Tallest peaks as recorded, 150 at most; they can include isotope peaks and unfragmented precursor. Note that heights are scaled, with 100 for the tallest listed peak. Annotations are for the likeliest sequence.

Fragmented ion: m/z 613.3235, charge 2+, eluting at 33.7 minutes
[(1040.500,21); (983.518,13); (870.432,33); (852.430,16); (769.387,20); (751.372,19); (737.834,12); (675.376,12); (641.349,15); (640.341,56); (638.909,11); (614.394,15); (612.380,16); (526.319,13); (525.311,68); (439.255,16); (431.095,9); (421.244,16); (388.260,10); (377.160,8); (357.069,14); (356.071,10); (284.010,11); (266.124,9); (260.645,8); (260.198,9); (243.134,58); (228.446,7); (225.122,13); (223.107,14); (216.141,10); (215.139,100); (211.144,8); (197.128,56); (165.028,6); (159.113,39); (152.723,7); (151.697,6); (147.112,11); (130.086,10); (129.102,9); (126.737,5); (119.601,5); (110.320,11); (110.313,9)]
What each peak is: 129.102 y1-H2O, 130.086 y1-NH3, 147.112 y1, 215.139 a2, 216.141 a2 iso1, 225.122 b2-H2O, 243.134 b2, 260.198 y2, 266.124 internal-HQ, 388.260 y3, 439.255 b4-H2O, 525.311 y4, 526.319 y4 iso1, 640.341 y5, 641.349 y5 iso1, 751.372 y6-H2O, 769.387 y6, 852.430 y7-H2O, 870.432 y7, 983.518 y8
Top candidate: ELLTEN[Deamidated]HQLK
Assignment confidence: high, 98%
Theoretical neutral mass: 1224.6350 Da | Measured neutral mass: 1224.632 Da

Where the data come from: Species of origin: Homo sapiens. For digestion, trypsin was used. The method of fragmentation was HCD.